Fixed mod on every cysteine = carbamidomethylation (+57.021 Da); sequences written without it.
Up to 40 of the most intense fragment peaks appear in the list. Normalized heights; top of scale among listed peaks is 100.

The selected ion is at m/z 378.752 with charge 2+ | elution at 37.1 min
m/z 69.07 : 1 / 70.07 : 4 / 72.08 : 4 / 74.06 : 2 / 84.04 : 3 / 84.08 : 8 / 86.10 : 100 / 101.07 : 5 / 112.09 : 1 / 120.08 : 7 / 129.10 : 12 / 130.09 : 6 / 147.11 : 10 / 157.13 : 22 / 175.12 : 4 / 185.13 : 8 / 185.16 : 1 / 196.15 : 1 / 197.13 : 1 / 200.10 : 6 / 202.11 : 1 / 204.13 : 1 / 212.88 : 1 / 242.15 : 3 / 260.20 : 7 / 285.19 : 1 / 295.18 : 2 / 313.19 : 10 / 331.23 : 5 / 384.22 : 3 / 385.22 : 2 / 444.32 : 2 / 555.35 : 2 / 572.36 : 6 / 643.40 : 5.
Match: LAQLALK
Est. probability: 0.99
Chemical formula: C35H65N9O9; Explained intensity: 85%; Bonds covered: 6 of 6; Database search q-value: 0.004; Neutral mass: 755.489 Da; Order taken from the database: none
Fragment assignments:
m/z 69.07 : 1 "unassigned" / 70.07 : 4 "unassigned" / 72.08 : 4 "unassigned" / 74.06 : 2 "unassigned" / 84.04 : 3 "immonium Q-NH3" / 84.08 : 8 "immonium K-NH3" / 86.10 : 100 "immonium L/I" / 101.07 : 5 "immonium Q" / 112.09 : 1 "unassigned" / 120.08 : 7 "unassigned" / 129.10 : 12 "y1-H2O+" / 130.09 : 6 "y1-NH3+" / 147.11 : 10 "y1+" / 157.13 : 22 "a2+" / 175.12 : 4 "unassigned" / 185.13 : 8 "b2+" / 185.16 : 1 "unassigned" / 196.15 : 1 "unassigned" / 197.13 : 1 "unassigned" / 200.10 : 6 "int. AQ" / 202.11 : 1 "unassigned" / 204.13 : 1 "unassigned" / 212.88 : 1 "unassigned" / 242.15 : 3 "int. QL" / 260.20 : 7 "y2+" / 285.19 : 1 "a3+" / 295.18 : 2 "b3-H2O+" / 313.19 : 10 "b3+" / 331.23 : 5 "y3+" / 384.22 : 3 "int. AQLA" / 385.22 : 2 "unassigned" / 444.32 : 2 "y4+" / 555.35 : 2 "y5-NH3+" / 572.36 : 6 "unassigned" / 643.40 : 5 "y6+".

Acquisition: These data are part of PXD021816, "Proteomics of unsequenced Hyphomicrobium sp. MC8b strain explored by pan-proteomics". Sample organism: Hyphomicrobium sp. MC8b. Cell pellets lysed in LDS buffer with bead beating; short SDS-PAGE, single gel band in-gel trypsin digestion; nanoLC C18 90-min gradient on Q Exactive HF, Top20 data-dependent HCD, label-free quantification. Digestion was done with trypsin. Mass spectrometer: Q Exactive HF.